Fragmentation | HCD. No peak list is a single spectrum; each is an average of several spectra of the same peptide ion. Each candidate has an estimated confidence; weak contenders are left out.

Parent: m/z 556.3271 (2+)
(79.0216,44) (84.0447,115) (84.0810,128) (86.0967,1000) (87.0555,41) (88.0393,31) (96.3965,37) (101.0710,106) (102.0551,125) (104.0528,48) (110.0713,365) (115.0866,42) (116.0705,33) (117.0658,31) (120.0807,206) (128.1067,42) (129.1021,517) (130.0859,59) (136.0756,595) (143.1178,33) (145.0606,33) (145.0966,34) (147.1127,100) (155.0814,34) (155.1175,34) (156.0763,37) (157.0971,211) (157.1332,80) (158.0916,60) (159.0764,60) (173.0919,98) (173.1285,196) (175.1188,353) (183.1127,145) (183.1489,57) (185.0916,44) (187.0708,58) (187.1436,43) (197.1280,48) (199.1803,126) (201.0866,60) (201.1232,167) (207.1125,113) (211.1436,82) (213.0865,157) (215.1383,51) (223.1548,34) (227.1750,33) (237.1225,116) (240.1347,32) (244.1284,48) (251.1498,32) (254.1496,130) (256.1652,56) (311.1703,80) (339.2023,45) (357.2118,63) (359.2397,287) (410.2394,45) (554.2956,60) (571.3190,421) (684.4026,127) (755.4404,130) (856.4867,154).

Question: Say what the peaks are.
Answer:
86.0967,Imm-L/I
88.0393,Imm-D
129.1021,a2
145.0966,int TA-CO
155.0814,int TA-H2O
157.0971,b2
158.0916,y1-NH3
173.0919,int TA
173.1285,int VT-CO
175.1188,y1
183.1127,int VT-H2O
183.1489,int IP-CO
185.0916,int PD-CO
201.1232,int VT
211.1436,int IP
213.0865,int PD
256.1652,b3
339.2023,b4-H2O
357.2118,b4
359.2397,y3
410.2394,b5-H2O
554.2956,y5-NH3
571.3190,y5
684.4026,y6
755.4404,y7
856.4867,y8

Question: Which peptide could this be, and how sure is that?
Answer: GVVTAIPDIAR (firm)

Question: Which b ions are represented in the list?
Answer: b2, b3 and b4.

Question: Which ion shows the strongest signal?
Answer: You are looking at Imm-L/I at m/z 86.0967, which corresponds to the immonium ion of leucine or isoleucine.

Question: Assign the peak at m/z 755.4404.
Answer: That peak, m/z 755.4404, is y7: the last 7 residues (AIPDIAR), charge 1+.

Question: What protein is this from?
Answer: DNA-3-methyladenine glycosylase 2 (alkA, P04395), residues 46 to 56.